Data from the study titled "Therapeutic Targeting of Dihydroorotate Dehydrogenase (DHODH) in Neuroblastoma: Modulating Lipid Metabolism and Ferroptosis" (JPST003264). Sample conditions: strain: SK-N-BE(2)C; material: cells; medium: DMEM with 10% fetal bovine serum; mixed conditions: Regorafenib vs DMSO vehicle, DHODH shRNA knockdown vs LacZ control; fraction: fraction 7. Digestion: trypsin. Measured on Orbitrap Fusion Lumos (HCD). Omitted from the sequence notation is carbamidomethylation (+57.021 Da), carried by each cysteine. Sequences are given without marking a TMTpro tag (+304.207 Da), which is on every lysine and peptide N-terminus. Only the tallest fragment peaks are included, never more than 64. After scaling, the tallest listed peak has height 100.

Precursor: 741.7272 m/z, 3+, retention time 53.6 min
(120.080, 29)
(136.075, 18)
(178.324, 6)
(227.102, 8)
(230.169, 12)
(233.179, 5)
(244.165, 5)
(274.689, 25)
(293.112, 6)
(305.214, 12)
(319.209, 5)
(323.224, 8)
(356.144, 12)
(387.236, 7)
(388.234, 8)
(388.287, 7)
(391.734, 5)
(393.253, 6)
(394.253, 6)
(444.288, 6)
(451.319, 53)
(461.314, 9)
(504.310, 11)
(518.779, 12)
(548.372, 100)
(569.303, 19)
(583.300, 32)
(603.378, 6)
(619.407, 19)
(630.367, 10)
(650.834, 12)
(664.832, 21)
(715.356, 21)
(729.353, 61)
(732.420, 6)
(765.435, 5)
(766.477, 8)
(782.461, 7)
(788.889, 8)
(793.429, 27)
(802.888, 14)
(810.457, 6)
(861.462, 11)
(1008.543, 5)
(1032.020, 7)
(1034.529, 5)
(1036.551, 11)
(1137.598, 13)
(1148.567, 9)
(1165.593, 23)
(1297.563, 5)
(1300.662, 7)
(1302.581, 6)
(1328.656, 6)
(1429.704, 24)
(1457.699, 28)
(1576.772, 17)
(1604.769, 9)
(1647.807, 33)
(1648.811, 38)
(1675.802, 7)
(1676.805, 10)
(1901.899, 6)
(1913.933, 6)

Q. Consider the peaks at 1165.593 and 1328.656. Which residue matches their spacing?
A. gap=163.063; residue=tyrosine (Y); residue mass=163.063

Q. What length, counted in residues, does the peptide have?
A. It contains 12 residues.

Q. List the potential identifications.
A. RWYPEEYEFAPK
Certainty: high

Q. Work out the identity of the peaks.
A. [(548.372, "y2"), (729.353, "b8++"), (451.319, "y1"), (1648.811, "a10 13C"), (1647.807, "a10"), (583.300, "b6++"), (120.080, "imm. F"), (1457.699, "b8"), (793.429, "b3-NH3"), (274.689, "y2++"), (1429.704, "a8"), (1165.593, "b6"), (664.832, "b7++"), (619.407, "y3"), (136.075, "imm. Y"), (1576.772, "y10"), (802.888, "b9++"), (1137.598, "a6"), (305.214, "tag ion"), (356.144, "internal PEE"), (518.779, "b5++"), (1036.551, "b5"), (630.367, "b2-NH3"), (1676.805, "b10 13C"), (1148.567, "b6-NH3"), (461.314, "b1"), (1604.769, "b9"), (766.477, "y4"), (788.889, "y10++"), (227.102, "internal PE"), (782.461, "a3"), (1300.662, "a7"), (1675.802, "b10"), (810.457, "b3"), (1328.656, "b7"), (293.112, "internal EY")]